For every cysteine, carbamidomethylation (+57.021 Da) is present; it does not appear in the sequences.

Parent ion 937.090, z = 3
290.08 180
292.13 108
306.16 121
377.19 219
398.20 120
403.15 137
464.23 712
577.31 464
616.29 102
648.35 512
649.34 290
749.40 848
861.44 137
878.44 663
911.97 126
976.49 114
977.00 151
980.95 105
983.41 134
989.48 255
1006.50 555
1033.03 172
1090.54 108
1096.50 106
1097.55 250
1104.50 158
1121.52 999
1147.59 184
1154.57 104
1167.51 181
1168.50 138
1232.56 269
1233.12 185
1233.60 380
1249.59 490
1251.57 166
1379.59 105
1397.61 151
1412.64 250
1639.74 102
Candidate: (carb)-ETGKPKGYGFCEYQDQETALSAMR, probability 70% or ETGKPK(carb)GYGFCEYQDQETALSAMR, probability 20%
Same sequence; the site is what is uncertain.
Peak assignments for the leading candidate: y(2) = 306.16; y(3) = 377.19; y(4) = 464.23; y(5) = 577.31; y(6) = 648.35; y(7) = 749.40; y(8) = 878.44; y(9) = 1006.50; y(10) = 1121.52; y(11) = 1249.59; y(12) = 1412.64; b(12) = 1397.61; y(9)-NH3 = 989.48; y(10)-NH3 = 1104.50; y(11)-NH3 = 1232.56; y(11)-H2O++ = 616.29; y(20)-NH3++ = 1167.51; b(10)-H2O = 1090.54; int. CE = 290.08; int. YQ = 292.13

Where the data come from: Biological source: Homo sapiens. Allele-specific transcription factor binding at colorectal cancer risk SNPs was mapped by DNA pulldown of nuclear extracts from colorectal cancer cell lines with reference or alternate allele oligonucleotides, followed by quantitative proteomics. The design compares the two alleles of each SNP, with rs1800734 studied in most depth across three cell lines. Experimental condition: strain: LoVo. Protease used: trypsin. Fragmentation: HCD.